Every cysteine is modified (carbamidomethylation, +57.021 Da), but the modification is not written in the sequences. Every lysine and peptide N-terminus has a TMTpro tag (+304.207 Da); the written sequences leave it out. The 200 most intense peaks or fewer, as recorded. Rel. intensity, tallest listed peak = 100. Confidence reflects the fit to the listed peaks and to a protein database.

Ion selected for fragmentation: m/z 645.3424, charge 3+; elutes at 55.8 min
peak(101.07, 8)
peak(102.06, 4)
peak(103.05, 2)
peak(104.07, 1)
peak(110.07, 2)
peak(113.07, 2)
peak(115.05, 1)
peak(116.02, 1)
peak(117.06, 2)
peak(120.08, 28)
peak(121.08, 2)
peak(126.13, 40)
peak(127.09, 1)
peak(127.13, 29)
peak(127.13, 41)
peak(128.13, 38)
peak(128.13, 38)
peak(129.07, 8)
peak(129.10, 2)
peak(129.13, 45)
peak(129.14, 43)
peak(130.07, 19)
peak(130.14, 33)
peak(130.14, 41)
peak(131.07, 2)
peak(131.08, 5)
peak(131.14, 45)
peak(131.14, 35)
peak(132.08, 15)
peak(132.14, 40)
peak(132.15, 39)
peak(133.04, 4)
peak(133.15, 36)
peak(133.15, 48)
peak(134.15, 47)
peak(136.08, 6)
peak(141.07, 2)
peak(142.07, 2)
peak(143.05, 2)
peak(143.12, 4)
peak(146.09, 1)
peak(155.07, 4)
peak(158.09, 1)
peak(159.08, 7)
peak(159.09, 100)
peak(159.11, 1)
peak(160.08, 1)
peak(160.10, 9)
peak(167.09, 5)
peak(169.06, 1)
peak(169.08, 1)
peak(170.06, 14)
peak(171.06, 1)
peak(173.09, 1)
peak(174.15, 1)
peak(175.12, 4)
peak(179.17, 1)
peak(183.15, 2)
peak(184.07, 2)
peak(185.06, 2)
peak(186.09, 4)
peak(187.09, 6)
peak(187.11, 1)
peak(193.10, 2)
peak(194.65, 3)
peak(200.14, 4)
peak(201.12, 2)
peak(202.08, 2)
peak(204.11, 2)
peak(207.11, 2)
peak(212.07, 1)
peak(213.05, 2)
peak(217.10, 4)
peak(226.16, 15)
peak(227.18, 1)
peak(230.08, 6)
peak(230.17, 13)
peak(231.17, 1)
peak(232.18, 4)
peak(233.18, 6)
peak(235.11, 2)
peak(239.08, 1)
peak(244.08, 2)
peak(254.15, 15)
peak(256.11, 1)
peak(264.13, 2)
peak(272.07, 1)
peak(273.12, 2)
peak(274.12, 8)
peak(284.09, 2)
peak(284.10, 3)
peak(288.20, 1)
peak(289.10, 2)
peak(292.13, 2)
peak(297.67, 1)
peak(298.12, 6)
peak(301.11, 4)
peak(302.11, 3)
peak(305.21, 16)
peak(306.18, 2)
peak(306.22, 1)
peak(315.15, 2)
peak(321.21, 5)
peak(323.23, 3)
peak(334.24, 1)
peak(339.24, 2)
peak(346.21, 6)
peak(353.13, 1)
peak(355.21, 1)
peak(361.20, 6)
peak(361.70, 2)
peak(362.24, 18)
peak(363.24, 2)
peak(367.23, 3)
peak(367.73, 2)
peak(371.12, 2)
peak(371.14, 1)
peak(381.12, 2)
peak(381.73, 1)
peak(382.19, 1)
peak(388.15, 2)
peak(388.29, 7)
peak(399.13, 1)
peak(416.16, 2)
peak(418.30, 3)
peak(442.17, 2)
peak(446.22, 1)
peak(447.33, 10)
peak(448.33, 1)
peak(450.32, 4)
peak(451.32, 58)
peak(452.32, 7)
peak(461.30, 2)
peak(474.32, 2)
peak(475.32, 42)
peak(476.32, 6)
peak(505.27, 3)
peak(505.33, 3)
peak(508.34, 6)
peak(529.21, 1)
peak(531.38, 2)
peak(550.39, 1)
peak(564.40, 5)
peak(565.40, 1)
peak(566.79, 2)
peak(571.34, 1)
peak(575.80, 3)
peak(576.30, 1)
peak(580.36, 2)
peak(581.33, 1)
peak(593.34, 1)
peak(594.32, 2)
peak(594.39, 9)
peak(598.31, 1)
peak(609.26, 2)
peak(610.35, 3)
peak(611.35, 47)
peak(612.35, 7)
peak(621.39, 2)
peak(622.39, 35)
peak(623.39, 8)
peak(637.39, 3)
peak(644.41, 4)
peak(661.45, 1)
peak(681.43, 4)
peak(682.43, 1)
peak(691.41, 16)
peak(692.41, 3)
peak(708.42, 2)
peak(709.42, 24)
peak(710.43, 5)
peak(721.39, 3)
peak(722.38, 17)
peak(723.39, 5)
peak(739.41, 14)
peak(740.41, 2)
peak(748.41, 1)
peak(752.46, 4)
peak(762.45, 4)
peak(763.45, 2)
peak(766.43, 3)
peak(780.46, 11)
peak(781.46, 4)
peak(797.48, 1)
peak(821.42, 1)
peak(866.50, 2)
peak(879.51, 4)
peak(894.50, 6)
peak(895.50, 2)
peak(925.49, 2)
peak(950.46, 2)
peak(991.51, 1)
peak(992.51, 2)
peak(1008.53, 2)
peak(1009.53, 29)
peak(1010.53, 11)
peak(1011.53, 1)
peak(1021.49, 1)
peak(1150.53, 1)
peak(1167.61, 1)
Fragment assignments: imm Q (101.07), imm F (120.08), imm F 13C (121.08), reporter (126.13), reporter (127.13), reporter (127.13), reporter (128.13), reporter (128.13), reporter (129.13), reporter (129.14), reporter (130.14), reporter (130.14), internal-SA-CO (131.08), reporter (131.14), reporter (131.14), reporter (132.14), reporter (132.15), imm C(cam) (133.04), reporter (133.15), reporter (133.15), reporter (134.15), internal-SA-H2O (141.07), internal-AN-CO (158.09), internal-SA (159.08), imm W (159.09), imm W 13C (160.10), internal-AN (186.09), internal-ND-CO (202.08), internal-FS-CO (207.11), internal-FS-H2O (217.10), internal-ND (230.08), internal-FS (235.11), internal-SAN (273.12), internal-DW-CO (274.12), internal-QC (289.10), y2-NH3++ (297.67), internal-AND (301.11), internal-DW (302.11), whole tag (305.21), y2++ (306.18), whole tag 13C (306.22), internal-WQ (315.15), a1+ (334.24), b1+ (362.24), b1+ 13C (363.24), internal-SAND (388.15), internal-NDW (416.16), a2+ (447.33), a2+ 13C (448.33), y1+ (451.32), y1+ 13C (452.32), b2+ (475.32), b2+ 13C (476.32), y2-H2O+ (593.34), y2-NH3+ (594.32), a3+ (594.39), y2+ (611.35), y2+ 13C (612.35), b3+ (622.39), b3+ 13C (623.39), a4+ (681.43), a4+ 13C (682.43), b4-H2O+ (691.41), b4-H2O+ 13C (692.41), b4+ (709.42), b4+ 13C (710.43), y3-NH3+ (722.38), y3-NH3+ 13C (723.39), y3+ (739.41), y3+ 13C (740.41), a5+ (752.46), b5-H2O+ (762.45), b5-H2O+ 13C (763.45), b5+ (780.46), b5+ 13C (781.46), a6+ (866.50), b6+ (894.50), b6+ 13C (895.50), y4+ (925.49), b7-H2O+ (991.51), b7-NH3+ (992.51), b7+ (1009.53), b7+ 13C (1010.53), b7+ 13C2 (1011.53)
Match: GLFSANDWQCK [firm, 99%]
Mods: only the fixed ones
Chemical formula: C74[13C]14H134N18[15N]4O24S
Theoretical neutral mass: 1933.0013 Da
Matched intensity: 78%
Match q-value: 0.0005
Measured neutral mass: 1933.005 Da
Residues the ladder does not order: none

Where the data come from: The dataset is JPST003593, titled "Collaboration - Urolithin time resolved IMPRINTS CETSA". Sample from Homo sapiens. Conditions of this sample: strain: HEK293; material: cells; fraction: 18. The proteins had been digested by trypsin. Fragmentation: HCD; instrument: Q Exactive.